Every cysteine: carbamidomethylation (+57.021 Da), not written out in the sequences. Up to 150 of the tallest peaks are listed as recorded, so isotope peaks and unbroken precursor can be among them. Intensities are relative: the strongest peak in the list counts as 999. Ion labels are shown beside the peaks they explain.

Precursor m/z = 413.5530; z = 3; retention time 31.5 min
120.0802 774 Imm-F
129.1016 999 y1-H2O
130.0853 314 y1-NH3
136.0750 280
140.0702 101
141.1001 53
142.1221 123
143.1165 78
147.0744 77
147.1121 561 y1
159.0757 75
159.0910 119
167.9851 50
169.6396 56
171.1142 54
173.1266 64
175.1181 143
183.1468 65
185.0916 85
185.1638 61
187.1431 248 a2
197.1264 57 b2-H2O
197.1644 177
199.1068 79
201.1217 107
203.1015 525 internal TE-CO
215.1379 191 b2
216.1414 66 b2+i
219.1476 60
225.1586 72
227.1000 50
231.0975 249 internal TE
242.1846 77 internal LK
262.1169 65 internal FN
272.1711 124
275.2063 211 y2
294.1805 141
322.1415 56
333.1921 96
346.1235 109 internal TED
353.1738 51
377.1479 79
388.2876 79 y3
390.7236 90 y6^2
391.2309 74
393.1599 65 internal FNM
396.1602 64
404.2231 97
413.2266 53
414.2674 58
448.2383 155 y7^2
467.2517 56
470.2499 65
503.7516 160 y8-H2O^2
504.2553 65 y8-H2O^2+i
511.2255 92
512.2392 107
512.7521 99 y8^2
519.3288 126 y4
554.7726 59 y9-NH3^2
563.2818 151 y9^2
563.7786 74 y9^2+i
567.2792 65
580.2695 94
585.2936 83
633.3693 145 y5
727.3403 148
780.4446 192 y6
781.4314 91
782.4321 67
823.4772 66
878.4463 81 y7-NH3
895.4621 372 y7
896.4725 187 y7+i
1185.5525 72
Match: ITEDFNMLKK [0.99]
Molecular formula: C55H91N13O17S
Cleavages seen: 9 of 9
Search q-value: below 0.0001
Protein: Mitotic chromosome and X-chromosome-associated protein mix-1 (mix-1, Q09591)
Residues: 1023-1032
Organism: Caenorhabditis elegans
Neutral mass: 1237.637 Da

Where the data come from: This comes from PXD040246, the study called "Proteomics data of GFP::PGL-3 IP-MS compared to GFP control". Derived from Caenorhabditis elegans. Experimental condition: material: embryos; treatment: heat stress (26 °C); extract: GFP-Trap immunoprecipitation. Proteins were proteolysed with trypsin. For these measurements the instrument was Orbitrap Exploris 480 and fragmentation was done by HCD.